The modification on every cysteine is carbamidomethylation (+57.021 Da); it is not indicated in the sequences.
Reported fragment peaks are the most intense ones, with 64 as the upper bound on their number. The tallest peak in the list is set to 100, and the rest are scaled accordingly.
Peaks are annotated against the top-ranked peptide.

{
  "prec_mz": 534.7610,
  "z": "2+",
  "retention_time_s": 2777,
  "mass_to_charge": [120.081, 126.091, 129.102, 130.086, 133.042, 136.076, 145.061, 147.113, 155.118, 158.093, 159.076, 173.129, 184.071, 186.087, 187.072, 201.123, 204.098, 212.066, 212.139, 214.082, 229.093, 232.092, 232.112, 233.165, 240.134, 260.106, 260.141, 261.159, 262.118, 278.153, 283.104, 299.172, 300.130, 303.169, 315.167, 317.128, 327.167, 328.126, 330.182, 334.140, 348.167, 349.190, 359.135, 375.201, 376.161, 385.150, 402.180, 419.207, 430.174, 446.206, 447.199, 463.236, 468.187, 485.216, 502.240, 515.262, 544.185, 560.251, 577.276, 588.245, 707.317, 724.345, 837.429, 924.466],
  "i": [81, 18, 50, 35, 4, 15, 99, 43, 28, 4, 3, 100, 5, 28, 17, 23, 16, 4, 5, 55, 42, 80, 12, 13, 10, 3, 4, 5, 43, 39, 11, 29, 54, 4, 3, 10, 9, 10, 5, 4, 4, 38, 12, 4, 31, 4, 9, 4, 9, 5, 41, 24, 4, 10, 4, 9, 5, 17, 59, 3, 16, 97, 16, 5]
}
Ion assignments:
120.08	Imm-F
129.10	y(1)-H2O
130.09	y(1)-NH3
145.06	b(2)
147.11	y(1)
158.09	NA-CO internal
173.13	SL-CO internal
186.09	NA internal
201.12	SL internal
204.10	a(3)
214.08	b(3)-H2O
229.09	NN internal
232.09	b(3)
233.17	LF-CO internal
260.14	y(2)-H2O
261.16	LF internal
262.12	FN internal
278.15	y(2)
300.13	NNA internal
317.13	NAM internal
327.17	b(4)-H2O
349.19	y(3)
375.20	LFN internal
376.16	FNN internal
446.21	y(4)-NH3
447.20	FNNA internal
463.24	y(4)
560.25	y(5)-NH3
577.28	y(5)
707.32	y(6)-NH3
724.35	y(6)
837.43	y(7)
924.47	y(8)
Interpretation: SGSLFNNAMK
Confidence: almost certain, 99%
Modifications: none
Formula: C45H73N13O15S
Explained intensity: 81%
Measured neutral mass: 1067.507 Da
Order taken from the database: S1-G2

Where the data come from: Enzymatic digestion was performed using trypsin. Data were collected on Q Exactive.